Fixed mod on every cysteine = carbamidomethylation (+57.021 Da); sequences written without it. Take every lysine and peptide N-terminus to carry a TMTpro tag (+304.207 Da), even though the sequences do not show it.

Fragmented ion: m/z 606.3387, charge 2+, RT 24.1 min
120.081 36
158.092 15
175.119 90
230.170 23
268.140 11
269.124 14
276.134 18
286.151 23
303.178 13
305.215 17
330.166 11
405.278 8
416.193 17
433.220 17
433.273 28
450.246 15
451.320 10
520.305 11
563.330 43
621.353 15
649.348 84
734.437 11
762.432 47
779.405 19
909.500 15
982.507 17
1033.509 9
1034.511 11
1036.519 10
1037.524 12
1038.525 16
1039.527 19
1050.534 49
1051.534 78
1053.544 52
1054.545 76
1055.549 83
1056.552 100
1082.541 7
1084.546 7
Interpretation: QSEIFQR (prob. 99%)
Modifications: only the fixed ones
Chemical formula: C47[13C]7H87N13[15N]2O16
Calculated mass: 1210.6631 Da
Share of listed intensity explained: 46%
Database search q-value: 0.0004
Organism: Rattus norvegicus
Neutral mass: 1210.663 Da
Order not shown by the fragments: none
Annotated peaks:
120.081 36 imm. F
158.092 15 y1-NH3
175.119 90 y1
230.170 23 ?
268.140 11 ?
269.124 14 ?
276.134 18 int FQ
286.151 23 y2-NH3
303.178 13 y2
305.215 17 cleaved tag
330.166 11 int SEI
405.278 8 a1
416.193 17 ?
433.220 17 y3-NH3
433.273 28 b1
450.246 15 y3
451.320 10 ?
520.305 11 b2
563.330 43 y4
621.353 15 a3
649.348 84 b3
734.437 11 a4
762.432 47 b4
779.405 19 y6
909.500 15 b5
982.507 17 ?
1033.509 9 ?
1034.511 11 ?
1036.519 10 ?
1037.524 12 ?
1038.525 16 ?
1039.527 19 ?
1050.534 49 ?
1051.534 78 ?
1053.544 52 ?
1054.545 76 ?
1055.549 83 ?
1056.552 100 ?
1082.541 7 ?
1084.546 7 ?

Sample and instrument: This sample is of Rattus norvegicus origin. Recorded for this sample: material: whole brain. Cleaved with trypsin. Instrument and fragmentation method: Orbitrap Fusion, HCD.